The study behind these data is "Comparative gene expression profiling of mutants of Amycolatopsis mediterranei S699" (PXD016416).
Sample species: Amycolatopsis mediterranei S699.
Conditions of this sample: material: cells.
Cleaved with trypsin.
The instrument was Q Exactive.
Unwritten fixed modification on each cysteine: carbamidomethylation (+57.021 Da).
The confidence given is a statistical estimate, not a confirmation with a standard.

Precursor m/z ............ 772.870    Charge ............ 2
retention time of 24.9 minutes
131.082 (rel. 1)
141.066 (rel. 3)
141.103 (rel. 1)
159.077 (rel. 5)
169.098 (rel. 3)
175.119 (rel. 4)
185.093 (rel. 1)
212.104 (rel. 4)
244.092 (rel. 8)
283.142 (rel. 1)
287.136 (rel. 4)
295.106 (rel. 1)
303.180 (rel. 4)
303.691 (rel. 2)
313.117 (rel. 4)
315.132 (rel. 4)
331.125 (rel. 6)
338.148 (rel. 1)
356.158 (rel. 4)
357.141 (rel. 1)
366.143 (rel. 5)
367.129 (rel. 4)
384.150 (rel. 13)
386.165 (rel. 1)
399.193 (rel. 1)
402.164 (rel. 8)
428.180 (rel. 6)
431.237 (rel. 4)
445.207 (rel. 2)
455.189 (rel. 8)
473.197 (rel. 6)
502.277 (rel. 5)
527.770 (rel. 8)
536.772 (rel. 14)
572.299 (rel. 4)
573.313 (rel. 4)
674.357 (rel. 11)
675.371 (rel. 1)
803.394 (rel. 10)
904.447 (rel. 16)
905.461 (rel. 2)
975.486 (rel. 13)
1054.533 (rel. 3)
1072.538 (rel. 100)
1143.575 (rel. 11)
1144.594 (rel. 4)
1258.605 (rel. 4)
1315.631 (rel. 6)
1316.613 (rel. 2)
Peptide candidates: {"ASAGDAPATETAAQGAR": "99%"}
Monoisotopic mass: 1543.7227 Da
Cleavages seen: 14 of 16
Matched peaks:
* 1072.538 = y11
* 904.447 = y9
* 536.772 = y11²⁺
* 384.150 = b5-H2O
* 975.486 = y10
* 674.357 = y7
* 1143.575 = y12
* 803.394 = y8
* 455.189 = b6-H2O
* 244.092 = int AGD
* 402.164 = b5
* 527.770 = y11-H2O²⁺
* 473.197 = b6
* 331.125 = int SAGD
* 1315.631 = y14
* 159.077 = b2
* 502.277 = y5
* 212.104 = b3-H2O
* 573.313 = y6
* 1258.605 = y13
* 287.136 = b4
* 431.237 = y4
* 572.299 = y12²⁺
* 303.180 = y3
* 175.119 = y1
* 315.132 = int AGDA
* 1054.533 = y11-H2O
* 169.098 = int AP
* 141.066 = b2-H2O
* 445.207 = a6
* 141.103 = int AP-CO
* 131.082 = a2